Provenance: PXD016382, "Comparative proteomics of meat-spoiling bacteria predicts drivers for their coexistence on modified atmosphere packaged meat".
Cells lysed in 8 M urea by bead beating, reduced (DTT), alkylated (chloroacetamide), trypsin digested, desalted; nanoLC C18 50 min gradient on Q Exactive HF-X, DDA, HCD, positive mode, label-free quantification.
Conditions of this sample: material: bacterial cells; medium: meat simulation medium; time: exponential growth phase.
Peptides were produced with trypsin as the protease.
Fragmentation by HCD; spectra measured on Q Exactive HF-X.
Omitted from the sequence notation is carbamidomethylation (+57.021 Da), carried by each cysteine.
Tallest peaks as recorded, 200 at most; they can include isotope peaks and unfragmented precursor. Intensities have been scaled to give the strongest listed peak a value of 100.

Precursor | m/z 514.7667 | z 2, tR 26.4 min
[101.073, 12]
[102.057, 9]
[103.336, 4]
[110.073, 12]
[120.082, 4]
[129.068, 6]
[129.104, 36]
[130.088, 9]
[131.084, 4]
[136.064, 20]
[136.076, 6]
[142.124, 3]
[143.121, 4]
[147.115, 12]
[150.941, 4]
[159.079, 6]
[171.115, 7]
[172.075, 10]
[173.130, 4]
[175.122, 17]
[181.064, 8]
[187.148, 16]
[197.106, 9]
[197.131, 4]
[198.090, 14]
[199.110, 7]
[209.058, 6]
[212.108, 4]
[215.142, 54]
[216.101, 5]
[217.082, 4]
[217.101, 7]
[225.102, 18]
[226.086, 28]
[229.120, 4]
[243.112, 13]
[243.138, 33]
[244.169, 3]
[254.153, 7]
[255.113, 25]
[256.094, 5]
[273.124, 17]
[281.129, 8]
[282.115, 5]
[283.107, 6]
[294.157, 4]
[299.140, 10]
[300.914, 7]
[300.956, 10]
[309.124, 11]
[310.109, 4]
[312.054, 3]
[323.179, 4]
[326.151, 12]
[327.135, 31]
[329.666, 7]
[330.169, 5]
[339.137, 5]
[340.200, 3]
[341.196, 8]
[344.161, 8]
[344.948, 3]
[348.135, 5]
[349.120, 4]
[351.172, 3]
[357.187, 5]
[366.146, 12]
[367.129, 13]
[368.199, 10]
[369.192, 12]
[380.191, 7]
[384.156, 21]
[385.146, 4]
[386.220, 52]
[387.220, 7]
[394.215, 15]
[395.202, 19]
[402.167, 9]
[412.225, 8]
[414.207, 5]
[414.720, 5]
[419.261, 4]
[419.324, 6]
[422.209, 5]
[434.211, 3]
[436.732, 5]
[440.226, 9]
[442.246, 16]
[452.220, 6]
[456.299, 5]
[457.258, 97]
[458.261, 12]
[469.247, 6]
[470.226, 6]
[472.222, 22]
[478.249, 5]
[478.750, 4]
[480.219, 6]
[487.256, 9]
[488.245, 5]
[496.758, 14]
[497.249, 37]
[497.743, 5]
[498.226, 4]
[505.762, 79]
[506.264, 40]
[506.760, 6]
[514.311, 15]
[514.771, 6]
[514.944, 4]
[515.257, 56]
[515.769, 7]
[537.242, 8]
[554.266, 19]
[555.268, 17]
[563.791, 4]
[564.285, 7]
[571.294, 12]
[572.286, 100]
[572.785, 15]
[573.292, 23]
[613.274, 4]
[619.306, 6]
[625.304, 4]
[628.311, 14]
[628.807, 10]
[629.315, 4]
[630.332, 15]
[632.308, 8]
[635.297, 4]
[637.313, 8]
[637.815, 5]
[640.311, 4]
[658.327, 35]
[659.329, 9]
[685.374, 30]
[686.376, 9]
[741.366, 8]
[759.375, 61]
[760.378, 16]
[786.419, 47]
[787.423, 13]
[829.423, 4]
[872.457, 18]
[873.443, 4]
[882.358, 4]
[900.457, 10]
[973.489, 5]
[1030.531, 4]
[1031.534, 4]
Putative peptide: QNTLDAPNR, probability 99%
PTMs: none
Calculated monoisotopic mass: 1027.5047 Da
Precursor mass error: +13.8 ppm
Intensity explained: 36%
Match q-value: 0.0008
Observed mass: 1027.519 Da
Stretches of unproven order: Q1-N2, P7-N8
Fragment assignments:
572.286,y(5)
457.258,y(4)
505.762,p-H2O 2+
386.220,y(3)
786.419,y(7)
506.264,p-H2O 2+ iso1
327.135,b(3)-NH3
685.374,y(6)
226.086,b(2)-NH3
573.292,y(5) iso1
554.266,b(5)-H2O
225.102,b(2)-H2O
175.122,y(1)
787.423,y(7) iso1
243.112,b(2)
458.261,y(4) iso1
369.192,y(3)-NH3
326.151,b(3)-H2O
101.073,a(1)
686.376,y(6) iso1
344.161,b(3)
387.220,y(3) iso1
330.169,TLD internal
625.304,b(6)-H2O